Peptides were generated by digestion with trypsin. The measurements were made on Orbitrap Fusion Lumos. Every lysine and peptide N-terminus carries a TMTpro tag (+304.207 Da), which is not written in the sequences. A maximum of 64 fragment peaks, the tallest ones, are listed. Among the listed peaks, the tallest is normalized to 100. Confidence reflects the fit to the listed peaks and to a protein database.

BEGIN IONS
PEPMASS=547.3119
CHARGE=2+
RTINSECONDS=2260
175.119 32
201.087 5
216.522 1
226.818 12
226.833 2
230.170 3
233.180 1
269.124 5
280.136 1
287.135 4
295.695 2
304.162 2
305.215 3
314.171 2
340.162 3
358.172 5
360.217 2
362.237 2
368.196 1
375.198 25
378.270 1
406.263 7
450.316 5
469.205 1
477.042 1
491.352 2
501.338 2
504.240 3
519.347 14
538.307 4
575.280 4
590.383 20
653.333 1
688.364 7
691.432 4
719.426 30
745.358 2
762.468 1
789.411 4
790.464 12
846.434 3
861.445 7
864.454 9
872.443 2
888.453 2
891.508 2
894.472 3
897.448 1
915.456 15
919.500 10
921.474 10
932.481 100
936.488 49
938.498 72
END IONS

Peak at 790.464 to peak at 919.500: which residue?
The interval measures 129.036 and matches glutamate (E), residue mass 129.043.

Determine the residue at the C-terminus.
Residue: arginine (R).

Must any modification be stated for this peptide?
The answer is no.

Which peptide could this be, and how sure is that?
TLAEAER [99%]

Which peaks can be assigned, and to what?
175.119: y1 +R | 304.162: y2 +E | 375.198: y3 +A | 504.240: y4 +E | 575.280: y5 +A | 688.364: y6 +L | 406.263: b1 +T | 519.347: b2 +L | 590.383: b3 +A | 719.426: b4 +E | 790.464: b5 +A | 919.500: b6 +E | 287.135: y2-NH3 | 358.172: y3-NH3 | 501.338: b2-H2O | 378.270: a1 | 491.352: a2 | 691.432: a4 | 762.468: a5 | 891.508: a6 | 538.307: parent-H2O²⁺ | 314.171: LAE internal | 305.215: tag ion